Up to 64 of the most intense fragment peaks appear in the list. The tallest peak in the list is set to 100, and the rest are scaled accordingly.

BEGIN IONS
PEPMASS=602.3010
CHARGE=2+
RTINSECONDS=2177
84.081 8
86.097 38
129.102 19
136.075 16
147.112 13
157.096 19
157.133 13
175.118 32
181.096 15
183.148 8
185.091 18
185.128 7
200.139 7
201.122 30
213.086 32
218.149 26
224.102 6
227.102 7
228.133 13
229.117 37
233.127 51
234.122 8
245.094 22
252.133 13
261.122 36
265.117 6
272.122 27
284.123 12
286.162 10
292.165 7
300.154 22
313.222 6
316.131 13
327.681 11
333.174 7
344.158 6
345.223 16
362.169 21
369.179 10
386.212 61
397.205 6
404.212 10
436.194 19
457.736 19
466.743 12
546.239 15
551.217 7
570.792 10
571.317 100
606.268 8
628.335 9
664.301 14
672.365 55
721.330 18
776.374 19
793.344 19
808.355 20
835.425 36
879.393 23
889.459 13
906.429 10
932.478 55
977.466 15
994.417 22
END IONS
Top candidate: VGDPYTPEAVR
Estimated confidence: almost certain, 99%
Modifications: none | Formula: C53H82N14O18 | Monoisotopic mass: 1202.5932 Da | Error: -4.7 ppm | Bonds covered: 7 of 10 | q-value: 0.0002 | Organism: Nitrospira moscoviensis | Residues the ladder does not order: V1-G2, P7-E8, A9-V10
Marked peaks:
- a_2, 129.102
- Y immonium, 136.075
- b_2, 157.096
- y_1, 175.118
- b_3, 272.122
- y_5²⁺, 286.162
- y_6-H2O²⁺, 327.681
- int. PYT-H2O, 344.158
- y_3, 345.223
- int. PYT, 362.169
- b_4, 369.179
- int. PEAV, 397.205
- y_8-H2O²⁺, 457.736
- y_8²⁺, 466.743
- y_5, 571.317
- y_6, 672.365
- y_7, 835.425
- y_8, 932.478
Likely interfering peptide: VEAIEYDPNR (2+, m/z 603.29): b_2 229.117, b_3 300.154, y_3 386.212, y_5 664.301, y_6 793.344, y_7 906.429, y_8 977.466

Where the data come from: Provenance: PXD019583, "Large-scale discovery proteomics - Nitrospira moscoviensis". Species sampled: Nitrospira moscoviensis. Conditions of this sample: run type: fraction series; strain: M-1; genome: NZ_CP011801.1; material: cells; medium: NOB mineral salts medium with nitrite; setting: membrane bioreactor, steady state; extract: soluble protein fraction, high pH reversed-phase fractionated; fraction: high pH fraction 2. The proteins had been digested by trypsin. What were the spectra measured on? Q Exactive.